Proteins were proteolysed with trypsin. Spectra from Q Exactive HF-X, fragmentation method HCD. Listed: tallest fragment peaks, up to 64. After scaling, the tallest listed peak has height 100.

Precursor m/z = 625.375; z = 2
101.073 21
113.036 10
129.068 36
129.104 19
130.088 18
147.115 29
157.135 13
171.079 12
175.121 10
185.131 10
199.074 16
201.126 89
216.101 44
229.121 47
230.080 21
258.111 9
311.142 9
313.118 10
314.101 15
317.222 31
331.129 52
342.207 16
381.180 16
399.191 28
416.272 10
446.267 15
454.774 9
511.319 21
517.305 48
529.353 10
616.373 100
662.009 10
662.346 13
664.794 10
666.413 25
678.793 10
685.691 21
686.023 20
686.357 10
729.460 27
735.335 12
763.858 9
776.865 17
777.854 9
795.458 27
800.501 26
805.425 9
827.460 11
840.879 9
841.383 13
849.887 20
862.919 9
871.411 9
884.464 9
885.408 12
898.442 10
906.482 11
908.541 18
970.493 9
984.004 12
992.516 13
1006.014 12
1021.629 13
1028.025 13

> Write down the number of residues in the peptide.
The peptide is 10 residues long.

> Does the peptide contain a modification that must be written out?
No modifications to list.

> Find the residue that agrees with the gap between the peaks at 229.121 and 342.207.
The gap equals 113.086 and corresponds to leucine or isoleucine (L/I), which has a residue mass of 113.084.

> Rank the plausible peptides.
EVLLEHLLQR - 98%

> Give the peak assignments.
y1 (175.121) | y3 (416.272) | y4 (529.353) | y5 (666.413) | y6 (795.458) | y7 (908.541) | y7²⁺ (454.774) | y8 (1021.629) | y8²⁺ (511.319) | b2 (229.121) | b3 (342.207) | y7-NH3²⁺ (446.267) | a2 (201.126) | prec-H2O²⁺ (616.373) | immonium Q (101.073)